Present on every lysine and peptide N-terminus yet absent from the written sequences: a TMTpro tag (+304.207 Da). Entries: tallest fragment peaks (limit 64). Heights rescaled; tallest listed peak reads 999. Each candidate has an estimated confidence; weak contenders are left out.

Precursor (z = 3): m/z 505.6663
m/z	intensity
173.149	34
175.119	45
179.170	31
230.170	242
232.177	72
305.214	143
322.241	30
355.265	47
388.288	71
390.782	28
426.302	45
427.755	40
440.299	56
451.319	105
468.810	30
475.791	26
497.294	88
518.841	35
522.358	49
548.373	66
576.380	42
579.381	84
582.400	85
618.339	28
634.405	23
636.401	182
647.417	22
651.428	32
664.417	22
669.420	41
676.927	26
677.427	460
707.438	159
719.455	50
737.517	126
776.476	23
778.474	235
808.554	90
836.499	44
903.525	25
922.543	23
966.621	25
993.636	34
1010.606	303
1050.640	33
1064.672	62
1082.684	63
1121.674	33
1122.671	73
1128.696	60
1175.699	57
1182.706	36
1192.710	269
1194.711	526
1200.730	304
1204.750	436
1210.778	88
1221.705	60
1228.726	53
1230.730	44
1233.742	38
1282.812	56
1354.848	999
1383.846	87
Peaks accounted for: y6 (778.47) | y4 (636.40) | y5 (707.44) | whole tag (305.21) | b1 (737.52) | y1 (451.32) | b2 (808.55) | y3 (579.38) | b6 (1064.67) | b3++ (440.30) | y2 (522.36) | b5 (993.64) | b4++ (468.81)
Match: KAAGGAK
Match confidence: 0.99
Lower-ranked matches: n/a
Formula: C49[13C]21H122N12[15N]6O17; Monoisotopic mass: 1513.9762 Da; Mass error: +0.6 ppm; Bond coverage: 6 of 6; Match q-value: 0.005; Protein match: Histone H1.4 (H1-4, P43274); Location: 26-32

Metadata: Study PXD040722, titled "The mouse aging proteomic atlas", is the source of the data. The sample was obtained from Mus musculus. Experimental condition: strain: C57BL/6J; genotype: wild type; mixed in run: ages 6, 15, 24 and 30 months. Digestion enzyme: trypsin. Mass spectrometer: Orbitrap Fusion Lumos.